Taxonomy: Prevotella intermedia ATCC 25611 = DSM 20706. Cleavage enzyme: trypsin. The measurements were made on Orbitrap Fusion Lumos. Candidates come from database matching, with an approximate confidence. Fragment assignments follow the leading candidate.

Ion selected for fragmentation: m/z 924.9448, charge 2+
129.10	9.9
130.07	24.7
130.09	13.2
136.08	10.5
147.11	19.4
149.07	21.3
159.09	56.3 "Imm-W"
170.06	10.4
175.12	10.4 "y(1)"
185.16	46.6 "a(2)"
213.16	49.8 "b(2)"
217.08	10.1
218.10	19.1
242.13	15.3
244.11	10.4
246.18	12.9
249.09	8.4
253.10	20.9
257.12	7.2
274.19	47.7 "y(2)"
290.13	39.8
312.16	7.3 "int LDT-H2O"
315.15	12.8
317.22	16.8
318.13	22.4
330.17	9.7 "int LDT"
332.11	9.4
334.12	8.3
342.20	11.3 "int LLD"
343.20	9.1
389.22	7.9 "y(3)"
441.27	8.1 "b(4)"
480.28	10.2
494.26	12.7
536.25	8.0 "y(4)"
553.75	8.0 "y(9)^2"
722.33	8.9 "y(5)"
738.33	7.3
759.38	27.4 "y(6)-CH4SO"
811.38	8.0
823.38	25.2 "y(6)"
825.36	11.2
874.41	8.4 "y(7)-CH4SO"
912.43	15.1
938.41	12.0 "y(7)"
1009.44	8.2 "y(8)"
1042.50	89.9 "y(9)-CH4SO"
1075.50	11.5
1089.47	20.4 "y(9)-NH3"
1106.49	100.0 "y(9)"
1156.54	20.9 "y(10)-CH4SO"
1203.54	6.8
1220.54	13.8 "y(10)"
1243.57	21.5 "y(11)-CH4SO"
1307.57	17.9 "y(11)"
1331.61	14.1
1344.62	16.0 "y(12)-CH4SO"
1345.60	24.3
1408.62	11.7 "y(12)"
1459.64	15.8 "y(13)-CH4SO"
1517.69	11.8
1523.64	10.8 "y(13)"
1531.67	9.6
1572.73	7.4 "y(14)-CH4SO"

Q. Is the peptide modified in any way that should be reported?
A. Yes, it is modified: oxidation on M13.

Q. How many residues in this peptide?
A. 16 amino acid residues.

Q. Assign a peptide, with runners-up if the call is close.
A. VLLDTSNPADTWM[+15.9949]DVR
Estimated confidence: almost certain
Likely co-fragmented peptide: WM[+15.9949]WGAQYTSEDYAVK (2+), giving y(1) 147.11, y(2) 246.18, y(3) 317.22, b(2) 334.12, y(4) 480.28, y(7) 811.38, y(8) 912.43, y(9) 1075.50, y(12) 1331.61, y(13) 1517.69